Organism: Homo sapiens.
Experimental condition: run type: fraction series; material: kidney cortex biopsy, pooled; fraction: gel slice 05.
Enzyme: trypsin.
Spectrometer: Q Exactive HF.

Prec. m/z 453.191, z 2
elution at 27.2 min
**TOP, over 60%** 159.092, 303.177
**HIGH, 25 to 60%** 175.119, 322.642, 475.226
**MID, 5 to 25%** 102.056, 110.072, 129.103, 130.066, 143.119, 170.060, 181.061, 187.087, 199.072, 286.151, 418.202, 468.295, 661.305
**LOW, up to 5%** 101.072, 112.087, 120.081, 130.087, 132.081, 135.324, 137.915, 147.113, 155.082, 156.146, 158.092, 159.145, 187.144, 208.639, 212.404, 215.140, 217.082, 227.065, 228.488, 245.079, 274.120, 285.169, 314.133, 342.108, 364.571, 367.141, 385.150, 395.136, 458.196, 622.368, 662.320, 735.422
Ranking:
1. EDWGDQR	99%
Modified residues: none | Elemental formula: C37H52N12O15 | Monoisotopic mass: 904.3675 Da | Intensity explained: 66% | Protein: C-type mannose receptor 2 (MRC2, Q9UBG0) | Location: 935-941 | Stretches of unproven order: E1-D2
Fragment annotation: immonium Q = 101.07, a1 = 102.06, immonium R-NH3 = 112.09, y1-NH3 = 158.09, immonium W = 159.09, y1 = 175.12, a2 = 217.08, b2-H2O = 227.07, b2 = 245.08, y2-H2O = 285.17, y2-NH3 = 286.15, y2 = 303.18, y5-NH3^2+ = 322.64, y3 = 418.20, y4-NH3 = 458.20, y4 = 475.23, y5 = 661.31